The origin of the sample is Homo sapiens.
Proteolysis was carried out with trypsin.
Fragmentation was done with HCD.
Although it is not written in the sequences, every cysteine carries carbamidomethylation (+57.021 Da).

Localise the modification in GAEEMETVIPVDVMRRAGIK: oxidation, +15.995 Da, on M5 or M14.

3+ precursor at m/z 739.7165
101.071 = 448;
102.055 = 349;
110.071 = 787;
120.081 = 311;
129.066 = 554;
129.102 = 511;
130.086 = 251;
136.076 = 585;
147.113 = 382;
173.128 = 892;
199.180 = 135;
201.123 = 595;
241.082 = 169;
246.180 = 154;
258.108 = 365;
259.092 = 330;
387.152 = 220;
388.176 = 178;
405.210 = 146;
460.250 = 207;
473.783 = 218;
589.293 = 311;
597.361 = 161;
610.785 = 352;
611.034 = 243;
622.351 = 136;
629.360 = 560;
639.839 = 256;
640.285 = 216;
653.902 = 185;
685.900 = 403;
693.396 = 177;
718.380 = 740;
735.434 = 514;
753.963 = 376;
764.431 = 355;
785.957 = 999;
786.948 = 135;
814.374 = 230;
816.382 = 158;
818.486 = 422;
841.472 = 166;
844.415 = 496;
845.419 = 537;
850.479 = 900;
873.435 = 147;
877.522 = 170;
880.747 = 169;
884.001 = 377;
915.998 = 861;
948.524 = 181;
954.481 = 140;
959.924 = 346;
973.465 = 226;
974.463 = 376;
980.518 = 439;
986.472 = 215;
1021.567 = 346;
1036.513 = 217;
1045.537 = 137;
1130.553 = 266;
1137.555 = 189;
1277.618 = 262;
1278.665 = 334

The site is M14, and the peptide is written GAEEMETVIPVDVM(+15.99)RRAGIK. Judged by y11++ at 629.360, y14++ at 785.957 and y15++ at 850.479, the fit is to M14 and not to M5.

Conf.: high, 99%
Fragment annotation: 147.11 = y1, 473.78 = y8++, 629.36 = y11++, 685.90 = y12++, 735.43 = y13++, 785.96 = y14++, 850.48 = y15++, 916.00 = y16++, 980.52 = y17++, 129.07 = b2, 258.11 = b3, 387.15 = b4, 129.10 = y1-H2O, 130.09 = y1-NH3, 597.36 = y11-CH4SO++, 653.90 = y12-CH4SO++, 753.96 = y14-CH4SO++, 841.47 = y15-H2O++, 884.00 = y16-CH4SO++, 948.52 = y17-CH4SO++, 101.07 = a2, 718.38 = precursor-CH4SO+++, 102.06 = imm(E)
Probably co-isolated: TVEGAGSIAAATGFVK, charge 2, m/z 739.90; its peaks: 201.12 = b2, 246.18 = y2, 622.35 = y6, 693.40 = y7, 764.43 = y8, 1021.57 = y11, 1278.67 = y14